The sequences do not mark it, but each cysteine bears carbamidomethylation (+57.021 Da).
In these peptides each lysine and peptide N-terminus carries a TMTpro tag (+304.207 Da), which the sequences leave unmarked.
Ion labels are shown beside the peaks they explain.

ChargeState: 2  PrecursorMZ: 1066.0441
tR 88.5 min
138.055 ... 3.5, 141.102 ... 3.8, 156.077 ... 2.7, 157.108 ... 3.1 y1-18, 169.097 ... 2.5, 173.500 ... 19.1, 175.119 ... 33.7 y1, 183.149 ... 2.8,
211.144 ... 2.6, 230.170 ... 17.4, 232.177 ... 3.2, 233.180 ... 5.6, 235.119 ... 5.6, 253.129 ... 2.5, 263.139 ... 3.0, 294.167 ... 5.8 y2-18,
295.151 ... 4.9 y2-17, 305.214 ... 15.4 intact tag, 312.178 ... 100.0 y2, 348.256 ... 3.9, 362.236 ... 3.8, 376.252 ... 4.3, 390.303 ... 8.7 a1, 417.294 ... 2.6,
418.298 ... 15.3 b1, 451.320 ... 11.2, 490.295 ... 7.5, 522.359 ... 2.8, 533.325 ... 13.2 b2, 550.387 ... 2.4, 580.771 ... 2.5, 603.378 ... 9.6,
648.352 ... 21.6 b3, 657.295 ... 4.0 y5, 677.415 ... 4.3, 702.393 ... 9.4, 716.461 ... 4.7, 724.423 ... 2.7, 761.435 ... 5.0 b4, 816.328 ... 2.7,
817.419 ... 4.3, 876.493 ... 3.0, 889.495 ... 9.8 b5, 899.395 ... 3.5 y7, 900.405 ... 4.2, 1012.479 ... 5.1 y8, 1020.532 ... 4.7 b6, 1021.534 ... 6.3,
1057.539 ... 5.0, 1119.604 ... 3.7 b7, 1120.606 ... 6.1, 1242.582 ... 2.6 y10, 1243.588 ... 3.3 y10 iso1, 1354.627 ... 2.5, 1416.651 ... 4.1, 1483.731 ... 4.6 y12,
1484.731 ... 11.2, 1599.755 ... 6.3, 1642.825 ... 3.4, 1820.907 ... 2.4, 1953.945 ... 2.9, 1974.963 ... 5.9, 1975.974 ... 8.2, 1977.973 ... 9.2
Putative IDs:
1) IDDLQMVLNQTEDHR, 99%
Formula: C83[13C]7H148N24[15N]2O31S
Mass error: +1.7 ppm
Backbone bonds with an ion: 11 of 14
Species: Rattus norvegicus
Neutral mass: 2130.074 Da
Residues the ladder does not order: N9-Q10, T11-D13

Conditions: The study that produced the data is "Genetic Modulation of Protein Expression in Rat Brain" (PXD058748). The sample material stems from Rattus norvegicus. Sample details: material: whole brain. Cleaved with trypsin. Instrument: Orbitrap Fusion (fragmentation by HCD).